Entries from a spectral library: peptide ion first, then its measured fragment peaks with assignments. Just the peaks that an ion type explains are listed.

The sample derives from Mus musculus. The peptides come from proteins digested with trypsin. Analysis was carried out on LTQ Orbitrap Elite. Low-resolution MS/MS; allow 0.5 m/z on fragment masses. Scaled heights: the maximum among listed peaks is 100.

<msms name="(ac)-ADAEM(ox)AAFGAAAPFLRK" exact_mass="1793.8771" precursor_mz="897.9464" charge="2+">
<masses>429.2 576.2 647.2 648.3 660.4 661.4 683.9 714.5 718.3 719.3 731.5 732.5 784.1 802.5 865.5 873.5 930.6 931.6 1077.7 1078.7 1148.7</masses>
<heights>17 37 58 22 100 38 16 25 68 22 55 29 75 42 48 22 68 45 63 41 24</heights>
<annotation>"b4" "b5" "b6" "b6 13C" "y5" "y5 13C" "y13++" "y6-NH3" "b7" "b7 13C" "y6" "y6 13C" "y15++" "y7" "b8" "y8" "y9" "y9 13C" "y10" "y10 13C" "y11"</annotation>
</msms>
P(correct): 99%

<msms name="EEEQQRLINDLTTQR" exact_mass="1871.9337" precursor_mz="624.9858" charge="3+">
<masses>404.3 457.4 505.3 506.3 615.8 618.5 679.4 733.5 743.8 782.4 808.0 847.5</masses>
<heights>20 16 100 20 75 13 18 26 26 20 16 70</heights>
<annotation>"y3" "b7++" "y4" "y4 13C" "y10++" "y5" "y11++" "y6" "y12++" "b6-H2O" "y13++" "y7"</annotation>
</msms>
P(correct): 99%